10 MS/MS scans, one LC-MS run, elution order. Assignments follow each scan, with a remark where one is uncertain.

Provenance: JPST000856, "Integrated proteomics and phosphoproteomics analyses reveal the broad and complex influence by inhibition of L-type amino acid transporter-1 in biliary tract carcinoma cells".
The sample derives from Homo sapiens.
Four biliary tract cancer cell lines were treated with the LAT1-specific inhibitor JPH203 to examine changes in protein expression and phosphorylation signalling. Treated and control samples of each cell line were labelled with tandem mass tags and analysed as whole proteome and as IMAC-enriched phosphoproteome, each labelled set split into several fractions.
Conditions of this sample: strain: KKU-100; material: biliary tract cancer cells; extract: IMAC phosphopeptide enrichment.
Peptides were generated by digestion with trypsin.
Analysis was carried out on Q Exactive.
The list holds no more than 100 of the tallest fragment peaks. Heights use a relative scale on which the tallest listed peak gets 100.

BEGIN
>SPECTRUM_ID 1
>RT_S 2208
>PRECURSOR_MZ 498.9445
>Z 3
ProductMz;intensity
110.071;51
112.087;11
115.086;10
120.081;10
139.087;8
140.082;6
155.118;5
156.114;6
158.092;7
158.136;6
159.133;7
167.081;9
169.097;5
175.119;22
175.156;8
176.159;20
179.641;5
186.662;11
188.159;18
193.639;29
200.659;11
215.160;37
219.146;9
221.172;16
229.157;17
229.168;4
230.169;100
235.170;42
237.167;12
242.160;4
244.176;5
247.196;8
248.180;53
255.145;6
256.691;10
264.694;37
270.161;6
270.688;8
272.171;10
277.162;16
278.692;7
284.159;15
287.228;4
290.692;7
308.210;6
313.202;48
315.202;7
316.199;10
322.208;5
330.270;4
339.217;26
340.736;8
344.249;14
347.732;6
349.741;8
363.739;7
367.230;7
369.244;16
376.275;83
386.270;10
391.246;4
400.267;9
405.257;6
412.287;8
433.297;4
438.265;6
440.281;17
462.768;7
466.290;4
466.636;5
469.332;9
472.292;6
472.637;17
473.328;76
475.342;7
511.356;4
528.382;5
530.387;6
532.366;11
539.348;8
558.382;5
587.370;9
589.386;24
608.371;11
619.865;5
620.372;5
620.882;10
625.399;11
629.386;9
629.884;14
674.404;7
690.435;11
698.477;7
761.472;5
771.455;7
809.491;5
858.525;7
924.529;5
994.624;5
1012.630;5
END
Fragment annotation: R-NH3 immonium = 112.09; b1++ = 193.64; b2++ = 229.16; tag ion = 230.17; y2++ = 237.17; b3++ = 278.69; b4-H3PO4++ = 313.20; y1 = 376.28; b1 = 386.27; b2-NH3 = 440.28; y2 = 473.33; a3 = 528.38; b3-NH3 = 539.35; y3 = 587.37; b4-H3PO4 = 625.40; y4 = 674.40; y5 = 771.46
Top candidate: (tmt)-RAVS(ph)PSNPK(tmt) via the M+1 peak
Probability correct: 95%
Molecular formula: C56[13C]8H111N16[15N]2O20P | Monoisotopic mass: 1492.8169 Da | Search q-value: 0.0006 | Taxon: Homo sapiens

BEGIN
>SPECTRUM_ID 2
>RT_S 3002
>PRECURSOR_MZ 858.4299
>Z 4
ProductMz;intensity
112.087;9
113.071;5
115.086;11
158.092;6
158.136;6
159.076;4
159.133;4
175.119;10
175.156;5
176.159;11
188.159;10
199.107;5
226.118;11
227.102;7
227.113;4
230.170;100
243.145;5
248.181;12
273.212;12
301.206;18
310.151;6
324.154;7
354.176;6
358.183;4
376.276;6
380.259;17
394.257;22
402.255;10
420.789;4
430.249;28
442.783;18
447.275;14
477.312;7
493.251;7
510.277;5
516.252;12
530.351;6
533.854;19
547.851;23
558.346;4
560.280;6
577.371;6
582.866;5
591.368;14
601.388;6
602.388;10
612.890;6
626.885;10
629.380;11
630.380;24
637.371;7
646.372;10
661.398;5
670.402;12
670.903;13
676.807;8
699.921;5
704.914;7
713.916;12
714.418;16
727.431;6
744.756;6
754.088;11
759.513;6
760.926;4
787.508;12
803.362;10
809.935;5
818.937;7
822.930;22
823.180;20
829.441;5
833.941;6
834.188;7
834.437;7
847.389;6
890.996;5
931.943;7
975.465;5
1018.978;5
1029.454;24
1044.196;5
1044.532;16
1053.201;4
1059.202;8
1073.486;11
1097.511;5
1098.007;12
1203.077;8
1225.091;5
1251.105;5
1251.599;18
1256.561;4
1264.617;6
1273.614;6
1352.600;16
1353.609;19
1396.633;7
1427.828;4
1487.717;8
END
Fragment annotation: R-NH3 immonium = 112.09; y1-NH3 = 158.09; y1 = 175.12; tag ion = 230.17; a1 = 273.21; b1 = 301.21; internal-PPE = 324.15; internal-PQQ = 354.18; b3++ = 394.26; a2 = 402.26; b2 = 430.25; b4++ = 442.78; internal-PQQR = 510.28; b6++ = 547.85; y6-H3PO4 = 560.28; b7++ = 591.37; b8++ = 626.89; b9-H2O++ = 661.40; b9++ = 670.40; b9++ 13C = 670.90; b10-H2O++ = 704.91; b10++ = 713.92; b10++ 13C = 714.42; a3 = 759.51; b3 = 787.51; y9-H3PO4 = 847.39; y11-H3PO4 = 1073.49; y14-H3PO4 = 1396.63
Top candidate: (tmt)-AEK(tmt)PPLSASSPQQRPPEPETGES(ph)AGTSR via the M+1 peak
Probability correct: 50%
Alternatives: (tmt)-AEK(tmt)PPLSASSPQQRPPEPETGESAGTS(ph)R via the M+1 peak (20%); (tmt)-AEK(tmt)PPLSASSPQQRPPEPETGESAGT(ph)SR via the M+1 peak (15%); (tmt)-AEK(tmt)PPLSASSPQQRPPEPET(ph)GESAGTSR via the M+1 peak (5%)
Positional isomers that this scan does not fully resolve.
Taxon: Homo sapiens

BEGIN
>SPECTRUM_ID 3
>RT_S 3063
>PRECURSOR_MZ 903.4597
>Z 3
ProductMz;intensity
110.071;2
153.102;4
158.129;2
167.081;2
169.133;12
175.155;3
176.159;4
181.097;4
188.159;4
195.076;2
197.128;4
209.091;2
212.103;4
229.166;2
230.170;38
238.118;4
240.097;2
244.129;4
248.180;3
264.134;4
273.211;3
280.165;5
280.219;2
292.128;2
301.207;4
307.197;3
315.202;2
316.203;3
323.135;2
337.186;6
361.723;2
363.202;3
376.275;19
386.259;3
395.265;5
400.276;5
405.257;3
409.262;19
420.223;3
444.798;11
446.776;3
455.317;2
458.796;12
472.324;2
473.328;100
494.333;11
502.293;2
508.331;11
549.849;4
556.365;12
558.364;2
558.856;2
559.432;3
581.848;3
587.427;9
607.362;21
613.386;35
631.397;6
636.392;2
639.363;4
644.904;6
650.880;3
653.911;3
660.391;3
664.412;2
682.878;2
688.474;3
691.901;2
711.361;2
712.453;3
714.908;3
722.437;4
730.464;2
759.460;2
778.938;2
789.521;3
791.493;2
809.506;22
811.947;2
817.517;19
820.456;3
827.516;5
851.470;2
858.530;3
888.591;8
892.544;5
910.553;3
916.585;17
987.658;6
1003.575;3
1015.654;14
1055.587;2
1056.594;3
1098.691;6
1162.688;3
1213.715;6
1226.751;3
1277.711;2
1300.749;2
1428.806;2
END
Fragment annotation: internal-PV-CO = 169.13; internal-PV = 197.13; tag ion = 230.17; y4-H2O++ = 307.20; y4++ = 316.20; y1 = 376.28; y6-H2O++ = 405.26; b3++ = 409.26; y2-H2O = 455.32; b4++ = 458.80; y2 = 473.33; b5++ = 508.33; y3-H2O = 556.37; a1 = 559.43; b6++ = 581.85; b1 = 587.43; y4-H2O = 613.39; y4 = 631.40; b7++ = 639.36; b2 = 688.47; y5-H2O = 712.45; y5 = 730.46; a3 = 789.52; y6-H2O = 809.51; b3 = 817.52; y6 = 827.52; a4 = 888.59; y7-H3PO4 = 910.55; b4 = 916.59; a5 = 987.66; b5 = 1015.65; b6-CH4SO = 1098.69; b6 = 1162.69; b7-CH4SO = 1213.72; b7 = 1277.71
Top candidate: (tmt)-K(tmt)TEVVM(ox)N(deam)S(ph)QQT(ph)PVGTPK(tmt)
Probability correct: 40%
Alternatives: (tmt)-K(tmt)TEVVM(ox)NS(ph)QQTPVGT(ph)PK(tmt) via the M+1 peak (30%); (tmt)-K(tmt)TEVVM(ox)NSQQT(ph)PVGT(ph)PK(tmt) via the M+1 peak (15%)
Taxon: Homo sapiens

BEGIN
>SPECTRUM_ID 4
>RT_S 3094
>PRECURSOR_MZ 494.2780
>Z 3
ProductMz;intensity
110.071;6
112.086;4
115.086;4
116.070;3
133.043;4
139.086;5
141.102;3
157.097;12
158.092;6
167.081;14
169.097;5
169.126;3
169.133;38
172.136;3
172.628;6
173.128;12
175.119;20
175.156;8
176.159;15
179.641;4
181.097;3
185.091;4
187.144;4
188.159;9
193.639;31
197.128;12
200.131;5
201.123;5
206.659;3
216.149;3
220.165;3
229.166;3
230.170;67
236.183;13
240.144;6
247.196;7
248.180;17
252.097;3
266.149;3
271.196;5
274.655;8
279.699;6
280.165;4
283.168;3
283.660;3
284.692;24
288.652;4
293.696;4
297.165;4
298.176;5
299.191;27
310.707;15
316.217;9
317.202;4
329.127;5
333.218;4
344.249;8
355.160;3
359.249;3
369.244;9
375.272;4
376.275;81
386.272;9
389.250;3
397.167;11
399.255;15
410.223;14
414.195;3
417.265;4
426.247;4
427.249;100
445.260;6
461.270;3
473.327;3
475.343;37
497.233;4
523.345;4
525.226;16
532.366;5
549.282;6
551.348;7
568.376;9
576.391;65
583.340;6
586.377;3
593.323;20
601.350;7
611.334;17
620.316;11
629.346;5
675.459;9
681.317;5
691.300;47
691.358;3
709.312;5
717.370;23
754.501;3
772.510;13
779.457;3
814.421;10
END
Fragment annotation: tag ion = 230.17; internal-PVT-H2O = 280.17; internal-PVT = 298.18; y1-NH3 = 359.25; y1 = 376.28; b1 = 397.17; b2-H3PO4 = 427.25; y2 = 475.34; a2 = 497.23; b2 = 525.23; y3 = 576.39; b4-H3PO4 = 611.33; y4 = 675.46; a4 = 681.32; b4-H2O = 691.30; b4 = 709.31; y5-H2O = 754.50; y5 = 772.51
Top candidate: (tmt)-S(ph)QPSPVTVK(tmt)
Probability correct: 98%
Molecular formula: C57[13C]8H112N13[15N]2O21P | Monoisotopic mass: 1479.8104 Da | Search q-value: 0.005 | Taxon: Homo sapiens

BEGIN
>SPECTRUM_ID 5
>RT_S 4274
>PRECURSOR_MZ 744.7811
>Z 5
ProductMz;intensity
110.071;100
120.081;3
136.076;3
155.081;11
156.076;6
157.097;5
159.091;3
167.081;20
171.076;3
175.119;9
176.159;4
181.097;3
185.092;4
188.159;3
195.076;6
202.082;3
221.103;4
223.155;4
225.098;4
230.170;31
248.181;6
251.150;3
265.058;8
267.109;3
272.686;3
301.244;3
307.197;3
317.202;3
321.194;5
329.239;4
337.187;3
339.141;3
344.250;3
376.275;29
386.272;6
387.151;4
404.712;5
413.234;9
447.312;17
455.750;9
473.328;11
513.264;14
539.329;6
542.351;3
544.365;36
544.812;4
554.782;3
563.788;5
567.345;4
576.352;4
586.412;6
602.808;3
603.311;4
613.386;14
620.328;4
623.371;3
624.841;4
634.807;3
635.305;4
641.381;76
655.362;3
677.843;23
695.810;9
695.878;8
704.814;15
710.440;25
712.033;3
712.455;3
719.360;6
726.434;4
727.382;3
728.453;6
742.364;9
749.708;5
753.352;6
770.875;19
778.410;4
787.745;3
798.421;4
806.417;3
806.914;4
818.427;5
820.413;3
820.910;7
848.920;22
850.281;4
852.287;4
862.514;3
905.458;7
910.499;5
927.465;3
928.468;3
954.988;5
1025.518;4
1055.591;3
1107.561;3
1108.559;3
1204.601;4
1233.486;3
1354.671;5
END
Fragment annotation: H immonium = 110.07; internal-GV = 157.10; internal-SN = 202.08; internal-HI-CO = 223.16; internal-HS = 225.10; tag ion = 230.17; internal-HI = 251.15; internal-PS(ph) = 265.06; internal-EH = 267.11; y3++ = 272.69; y4-H3PO4++ = 307.20; internal-HSN = 339.14; y1 = 376.28; b1 = 386.27; y5++ = 404.71; y2 = 447.31; b6++ = 455.75; b7++ = 513.26; y3 = 544.37; b8-H2O++ = 554.78; b8++ = 563.79; b3-NH3 = 567.35; y4-H3PO4 = 613.39; b9++ = 620.33; b10++ = 677.84; y5-H3PO4 = 710.44; b11++ = 742.36; b19+++ = 749.71; b12++ = 770.88; b13++ = 820.41; b13++ 13C = 820.91; b14++ = 848.92; b15++ = 905.46; b6 = 910.50; b16++ = 954.99; b7 = 1025.52; b8-H2O = 1108.56; b10 = 1354.67
Top candidate: (tmt)-RPTPNDDTLDEGVGLVHSNIATEHIPS(ph)PAK(tmt) via the M+1 peak
Probability correct: 85%
Alternatives: (tmt)-RPTPNDDTLDEGVGLVHSN(deam)IATEHIPS(ph)PAK(tmt) (15%)
The extra dalton could be deamidation or an isotope peak.
Molecular formula: C152[13C]8H259N42[15N]2O55P | Monoisotopic mass: 3717.8769 Da | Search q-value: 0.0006 | Taxon: Homo sapiens

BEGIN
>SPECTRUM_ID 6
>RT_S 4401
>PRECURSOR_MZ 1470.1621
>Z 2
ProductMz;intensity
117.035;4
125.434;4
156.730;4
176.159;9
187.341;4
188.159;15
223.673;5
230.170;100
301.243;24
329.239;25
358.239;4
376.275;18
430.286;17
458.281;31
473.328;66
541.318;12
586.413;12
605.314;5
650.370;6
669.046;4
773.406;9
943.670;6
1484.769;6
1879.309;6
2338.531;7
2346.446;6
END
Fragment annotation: tag ion = 230.17; a1 = 301.24; b1 = 329.24; y1 = 376.28; a2 = 430.29; b2 = 458.28; y2 = 473.33; b3-CH4SO = 541.32; y3 = 586.41; b3 = 605.31; y4 = 943.67
Top candidate: (tmt)-VEM(ox)YS(ph)GS(ph)DDDDDFNK(tmt)LPK(tmt) via the M+1 peak
Probability correct: 50%
Alternatives: (tmt)-VEM(ox)Y(ph)S(ph)GSDDDDDFNK(tmt)LPK(tmt) via the M+1 peak (20%); (tmt)-VEM(ox)Y(ph)SGS(ph)DDDDDFNK(tmt)LPK(tmt) via the M+1 peak (20%)
Positional isomers that this scan does not fully resolve.
Taxon: Homo sapiens

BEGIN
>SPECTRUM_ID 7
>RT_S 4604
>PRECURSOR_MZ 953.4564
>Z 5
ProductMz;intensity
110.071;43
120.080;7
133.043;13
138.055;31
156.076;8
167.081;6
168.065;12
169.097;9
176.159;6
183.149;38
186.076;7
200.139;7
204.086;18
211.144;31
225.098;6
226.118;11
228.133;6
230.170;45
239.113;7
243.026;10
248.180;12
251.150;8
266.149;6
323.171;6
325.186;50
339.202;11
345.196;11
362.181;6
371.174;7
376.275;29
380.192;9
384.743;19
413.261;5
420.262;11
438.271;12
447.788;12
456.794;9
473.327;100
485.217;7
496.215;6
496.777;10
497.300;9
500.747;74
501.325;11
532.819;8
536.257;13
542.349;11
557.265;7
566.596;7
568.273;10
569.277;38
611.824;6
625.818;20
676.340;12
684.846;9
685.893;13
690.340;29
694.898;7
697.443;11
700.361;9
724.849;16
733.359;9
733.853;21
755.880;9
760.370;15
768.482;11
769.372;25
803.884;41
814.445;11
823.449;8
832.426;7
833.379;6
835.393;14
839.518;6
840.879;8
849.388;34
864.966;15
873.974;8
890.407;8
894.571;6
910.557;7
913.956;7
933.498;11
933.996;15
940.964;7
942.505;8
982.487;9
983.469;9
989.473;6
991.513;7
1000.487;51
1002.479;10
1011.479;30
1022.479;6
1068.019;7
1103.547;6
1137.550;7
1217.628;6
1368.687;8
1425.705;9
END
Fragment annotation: H immonium = 110.07; C(cam) immonium = 133.04; internal-PL-CO = 183.15; internal-LN-CO = 200.14; internal-PL = 211.14; internal-LN = 228.13; tag ion = 230.17; b2++ = 251.15; y4+++ = 266.15; internal-PLN = 325.19; internal-PLQ = 339.20; b1 = 345.20; internal-HLE-H2O = 362.18; internal-C(cam)PL = 371.17; y1 = 376.28; internal-HLE = 380.19; internal-PLNL = 438.27; y6-H3PO4++ = 447.79; y2 = 473.33; internal-C(cam)PLN = 485.22; y6++ = 496.78; b7++ = 500.75; y3-H3PO4 = 542.35; b13+++ = 566.60; b8++ = 569.28; b9++ = 625.82; b10++ = 690.34; y10-H3PO4++ = 694.90; b11-H2O++ = 724.85; b11++ = 733.85; b12-H2O++ = 760.37; b12++ = 769.37; y13-H3PO4++ = 823.45; b13-NH3++ = 840.88; b13++ = 849.39; y6-H3PO4 = 894.57; y14-H3PO4++ = 913.96; b7-NH3 = 983.47; b7 = 1000.49; b16-H2O++ = 1002.48; b16++ = 1011.48; b17++ = 1068.02; b8 = 1137.55
Top candidate: (tmt)-DREGPTDHLESAC(cam)PLNLPLQNNHT(ph)AADMYLSPVRS(ph)PK(tmt) via the M+1 peak
Probability correct: 40%
Alternatives: (tmt)-DREGPTDHLESAC(cam)PLNLPLQNNHTAADMYLS(ph)PVRS(ph)PK(tmt) via the M+1 peak (30%); (tmt)-DREGPTDHLESAC(cam)PLNLPLQNN(deam)HT(ph)AADMYLSPVRS(ph)PK(tmt) (10%); (tmt)-DREGPTDHLESAC(cam)PLNLPLQN(deam)NHT(ph)AADMYLSPVRS(ph)PK(tmt) (5%)
Taxon: Homo sapiens

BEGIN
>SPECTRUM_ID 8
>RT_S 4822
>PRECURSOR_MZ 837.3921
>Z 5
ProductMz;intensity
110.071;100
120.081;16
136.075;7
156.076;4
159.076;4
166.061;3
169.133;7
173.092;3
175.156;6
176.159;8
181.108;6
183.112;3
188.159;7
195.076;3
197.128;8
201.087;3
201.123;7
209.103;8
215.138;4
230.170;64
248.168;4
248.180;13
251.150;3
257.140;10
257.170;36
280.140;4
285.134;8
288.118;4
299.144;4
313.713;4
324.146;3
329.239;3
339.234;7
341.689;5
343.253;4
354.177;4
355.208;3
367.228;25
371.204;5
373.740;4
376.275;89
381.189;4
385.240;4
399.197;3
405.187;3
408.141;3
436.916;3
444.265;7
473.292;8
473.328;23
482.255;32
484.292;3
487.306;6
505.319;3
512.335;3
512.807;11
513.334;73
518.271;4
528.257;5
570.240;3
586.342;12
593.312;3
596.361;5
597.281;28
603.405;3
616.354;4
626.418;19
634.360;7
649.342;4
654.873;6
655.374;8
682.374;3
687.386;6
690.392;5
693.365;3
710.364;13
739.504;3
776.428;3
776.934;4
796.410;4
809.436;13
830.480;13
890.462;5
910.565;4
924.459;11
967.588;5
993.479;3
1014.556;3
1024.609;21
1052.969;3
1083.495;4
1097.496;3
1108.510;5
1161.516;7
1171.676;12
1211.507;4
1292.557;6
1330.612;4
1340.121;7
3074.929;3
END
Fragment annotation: H immonium = 110.07; F immonium = 120.08; internal-SA = 159.08; internal-TA = 173.09; internal-AH-CO = 181.11; internal-LS-H2O = 183.11; internal-LT-H2O = 197.13; internal-AE = 201.09; internal-LS = 201.12; internal-AH = 209.10; internal-LT = 215.14; tag ion = 230.17; internal-LH = 251.15; internal-HF-CO = 257.14; y2++ = 257.17; internal-AAH = 280.14; internal-HF = 285.13; internal-SAE = 288.12; b3++ = 299.14; y3++ = 313.71; a1 = 339.23; b1 = 367.23; y1 = 376.28; internal-TAAH = 381.19; y11+++ = 436.92; b2 = 482.26; y8++ = 484.29; y9++ = 512.81; y2 = 513.33; y10++ = 586.34; b3 = 597.28; y3 = 626.42; y11++ = 654.87; y11++ 13C = 655.37; a4 = 682.37; y12++ = 690.39; b4 = 710.36; y4 = 739.50; y14++ = 776.43; y14++ 13C = 776.93; b5 = 809.44; y7 = 910.57; b6 = 924.46; y8 = 967.59; b7-H3PO4 = 993.48; y9 = 1024.61; b8-H3PO4 = 1108.51; y10 = 1171.68
Top candidate: (tmt)-HN(deam)DIVDS(ph)DSDAEDRGT(ph)LSAELTAAHFGGGGGLLHK(tmt) via the M+1 peak
Probability correct: 90%
Molecular formula: C165[13C]8H273N47[15N]2O67P2 | Monoisotopic mass: 4180.9146 Da | Taxon: Homo sapiens

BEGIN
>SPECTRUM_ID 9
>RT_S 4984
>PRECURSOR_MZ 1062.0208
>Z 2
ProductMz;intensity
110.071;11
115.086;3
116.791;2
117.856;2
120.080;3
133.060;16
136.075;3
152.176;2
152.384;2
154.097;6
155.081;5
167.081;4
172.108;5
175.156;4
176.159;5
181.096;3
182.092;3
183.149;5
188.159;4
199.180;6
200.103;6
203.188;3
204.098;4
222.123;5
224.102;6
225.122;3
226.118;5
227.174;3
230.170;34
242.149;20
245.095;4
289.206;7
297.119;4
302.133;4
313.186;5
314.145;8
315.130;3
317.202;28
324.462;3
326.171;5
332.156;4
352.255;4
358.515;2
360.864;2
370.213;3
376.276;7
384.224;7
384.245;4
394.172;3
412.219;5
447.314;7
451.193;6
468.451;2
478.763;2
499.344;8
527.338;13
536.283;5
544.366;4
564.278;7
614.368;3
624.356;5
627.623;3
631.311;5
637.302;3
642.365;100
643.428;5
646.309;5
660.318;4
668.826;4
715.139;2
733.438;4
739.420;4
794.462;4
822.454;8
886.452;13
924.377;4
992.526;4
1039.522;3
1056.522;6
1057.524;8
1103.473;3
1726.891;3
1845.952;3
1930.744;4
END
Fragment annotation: y1 = 133.06; y2 = 204.10; tag ion = 230.17; a1 = 289.21; internal-LQA = 313.19; y3-H2O = 314.15; y3-NH3 = 315.13; b1 = 317.20; internal-PLD = 326.17; y3 = 332.16; internal-PGSGL = 412.22; a3 = 499.34; b3 = 527.34; a4 = 614.37; b4-H2O = 624.36; b4 = 642.37; b5 = 739.42; b6-CH4SO = 822.45; b6 = 886.45; b8-H3PO4 = 1056.52
Top candidate: (tmt)-SPLDPM(ox)TS(ph)PGSGLILQAN
Probability correct: 75%
Alternatives: (tmt)-SPLDPM(ox)TSPGS(ph)GLILQAN (10%); (tmt)-SPLDPM(ox)T(ph)SPGSGLILQAN (10%)
Positional isomers that this scan does not fully resolve.
Taxon: Homo sapiens

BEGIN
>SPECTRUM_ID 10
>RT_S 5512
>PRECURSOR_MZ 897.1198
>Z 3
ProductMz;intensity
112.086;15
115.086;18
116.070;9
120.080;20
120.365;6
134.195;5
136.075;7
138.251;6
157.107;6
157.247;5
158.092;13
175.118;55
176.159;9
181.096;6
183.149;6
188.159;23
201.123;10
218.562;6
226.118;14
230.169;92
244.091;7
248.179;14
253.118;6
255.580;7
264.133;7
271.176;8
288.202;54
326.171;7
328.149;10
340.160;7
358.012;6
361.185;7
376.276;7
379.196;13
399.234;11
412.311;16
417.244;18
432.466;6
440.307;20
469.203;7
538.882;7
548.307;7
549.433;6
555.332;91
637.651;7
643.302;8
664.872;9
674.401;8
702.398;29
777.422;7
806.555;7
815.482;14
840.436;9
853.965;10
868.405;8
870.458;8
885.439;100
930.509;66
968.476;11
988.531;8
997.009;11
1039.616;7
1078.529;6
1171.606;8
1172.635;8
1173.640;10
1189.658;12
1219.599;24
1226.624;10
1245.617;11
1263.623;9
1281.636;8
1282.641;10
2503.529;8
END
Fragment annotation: R-NH3 immonium = 112.09; F immonium = 120.08; y1-H2O = 157.11; y1-NH3 = 158.09; y1 = 175.12; internal-PQ = 226.12; tag ion = 230.17; internal-NE = 244.09; y2-NH3 = 271.18; y2 = 288.20; internal-PQN = 340.16; y3-H2O = 399.23; a2 = 412.31; y3 = 417.24; b2 = 440.31; internal-PQNE = 469.20; b3 = 555.33; y5-NH3 = 643.30; b9++ = 664.87; a4 = 674.40; b4 = 702.40; b5 = 815.48; b13-H3PO4++ = 853.97; y7-NH3 = 868.41; y7 = 885.44; b6 = 930.51; y8-H3PO4 = 968.48; b8 = 1172.64; b8 13C = 1173.64; y11-H3PO4 = 1263.62
Top candidate: (tmt)-PLDFLDLERPPTT(ph)PQNEEIR
Probability correct: 95%
Molecular formula: C113[13C]4H187N29[15N]O40P | Monoisotopic mass: 2688.3363 Da | Taxon: Homo sapiens